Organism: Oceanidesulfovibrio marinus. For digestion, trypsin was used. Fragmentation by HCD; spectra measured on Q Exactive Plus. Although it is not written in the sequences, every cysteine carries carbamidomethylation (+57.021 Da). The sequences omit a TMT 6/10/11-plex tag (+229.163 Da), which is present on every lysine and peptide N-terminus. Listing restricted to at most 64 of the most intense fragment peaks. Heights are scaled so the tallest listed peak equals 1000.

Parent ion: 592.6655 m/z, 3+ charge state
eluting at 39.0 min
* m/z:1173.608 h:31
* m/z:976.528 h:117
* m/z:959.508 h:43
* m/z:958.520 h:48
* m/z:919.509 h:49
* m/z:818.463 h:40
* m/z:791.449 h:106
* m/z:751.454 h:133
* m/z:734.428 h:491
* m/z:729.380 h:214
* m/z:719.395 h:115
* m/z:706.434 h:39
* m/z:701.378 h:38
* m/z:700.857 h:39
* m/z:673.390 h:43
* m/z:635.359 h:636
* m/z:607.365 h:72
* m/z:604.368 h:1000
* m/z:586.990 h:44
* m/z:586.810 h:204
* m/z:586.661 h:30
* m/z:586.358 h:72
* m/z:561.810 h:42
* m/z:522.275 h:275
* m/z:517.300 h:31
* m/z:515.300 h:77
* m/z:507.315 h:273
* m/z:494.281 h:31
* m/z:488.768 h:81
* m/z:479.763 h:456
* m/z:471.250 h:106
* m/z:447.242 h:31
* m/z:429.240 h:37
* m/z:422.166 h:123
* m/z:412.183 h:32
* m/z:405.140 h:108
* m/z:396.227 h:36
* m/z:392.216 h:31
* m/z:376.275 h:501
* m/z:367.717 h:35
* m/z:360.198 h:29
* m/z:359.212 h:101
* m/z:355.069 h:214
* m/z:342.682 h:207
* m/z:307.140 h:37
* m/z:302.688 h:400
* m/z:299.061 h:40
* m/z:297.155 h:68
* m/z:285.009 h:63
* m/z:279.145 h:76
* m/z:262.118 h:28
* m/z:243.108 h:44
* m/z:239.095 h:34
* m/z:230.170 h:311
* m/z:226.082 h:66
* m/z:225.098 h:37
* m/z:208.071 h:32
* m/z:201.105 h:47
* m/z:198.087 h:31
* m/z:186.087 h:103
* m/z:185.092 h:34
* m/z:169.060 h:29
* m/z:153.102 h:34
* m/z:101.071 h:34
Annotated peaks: none
Peptide call: no reliable match
Observed mass: 1774.975 Da